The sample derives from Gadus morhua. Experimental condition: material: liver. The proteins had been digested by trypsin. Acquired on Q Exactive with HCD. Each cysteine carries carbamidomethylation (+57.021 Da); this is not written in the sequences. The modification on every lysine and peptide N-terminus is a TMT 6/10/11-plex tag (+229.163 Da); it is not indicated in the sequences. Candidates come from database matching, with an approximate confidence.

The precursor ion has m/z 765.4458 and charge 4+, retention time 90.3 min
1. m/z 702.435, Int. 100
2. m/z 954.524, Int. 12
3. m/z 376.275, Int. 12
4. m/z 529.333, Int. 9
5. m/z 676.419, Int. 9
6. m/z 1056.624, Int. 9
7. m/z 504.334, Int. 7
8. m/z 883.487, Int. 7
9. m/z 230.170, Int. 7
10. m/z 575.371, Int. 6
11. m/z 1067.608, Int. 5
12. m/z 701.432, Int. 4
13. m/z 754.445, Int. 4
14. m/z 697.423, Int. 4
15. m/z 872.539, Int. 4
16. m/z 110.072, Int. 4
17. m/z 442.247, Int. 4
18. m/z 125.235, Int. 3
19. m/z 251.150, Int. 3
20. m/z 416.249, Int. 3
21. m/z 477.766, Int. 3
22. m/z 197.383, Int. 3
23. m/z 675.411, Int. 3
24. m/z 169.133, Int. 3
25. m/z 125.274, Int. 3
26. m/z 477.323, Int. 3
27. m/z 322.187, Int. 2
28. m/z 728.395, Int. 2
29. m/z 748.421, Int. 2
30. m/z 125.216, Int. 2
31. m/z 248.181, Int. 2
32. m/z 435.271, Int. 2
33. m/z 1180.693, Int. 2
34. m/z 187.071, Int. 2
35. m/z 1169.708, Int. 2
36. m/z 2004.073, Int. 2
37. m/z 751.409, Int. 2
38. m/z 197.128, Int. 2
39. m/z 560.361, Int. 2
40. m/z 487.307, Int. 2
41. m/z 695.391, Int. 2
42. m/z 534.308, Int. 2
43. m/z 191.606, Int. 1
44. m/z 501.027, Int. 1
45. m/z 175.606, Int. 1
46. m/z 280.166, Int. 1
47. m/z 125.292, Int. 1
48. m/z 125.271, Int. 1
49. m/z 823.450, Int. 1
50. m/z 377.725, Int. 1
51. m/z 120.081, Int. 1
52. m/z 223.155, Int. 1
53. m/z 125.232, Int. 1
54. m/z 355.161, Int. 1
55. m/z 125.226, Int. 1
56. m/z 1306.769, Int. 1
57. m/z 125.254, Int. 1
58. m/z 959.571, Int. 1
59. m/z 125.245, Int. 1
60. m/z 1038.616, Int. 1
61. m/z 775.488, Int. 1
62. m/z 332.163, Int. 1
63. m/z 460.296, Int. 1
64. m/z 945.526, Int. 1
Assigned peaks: {"imm(H)": 110.072, "whole tag": 230.170, "int AIH": 322.187, "int M[+15.9949]IA": 332.163, "int PAGE": 355.161, "y_1": 376.275, "b_1": 416.249, "int IAIH": 435.271, "y_2-NH3": 487.307, "y_2": 504.334, "b_2": 529.333, "y_3": 575.371, "y_4": 676.419, "b_4": 697.423, "b_5": 754.445, "y_5": 775.488, "y_6": 872.539, "b_6": 883.487, "b_15^2": 945.526, "b_7": 954.524, "y_7": 959.571, "y_8-H2O": 1038.616, "y_8": 1056.624, "b_8": 1067.608, "y_9": 1169.708, "b_9": 1180.693, "y_10": 1306.769}
Suggested sequence: WLPAGEALLQM[+15.9949]IAIHLPSPVTAQK
Assignment confidence: 0.99
Modifications: oxidation on M11
Chemical formula: C136[13C]8H234N32[15N]2O36S
Mass error: +2.8 ppm
Matched intensity: 41%
Cleavages seen: 18 of 23
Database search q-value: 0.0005
Observed mass: 3057.754 Da
Order not fixed by the main ion series: P3-A4, Q10-I14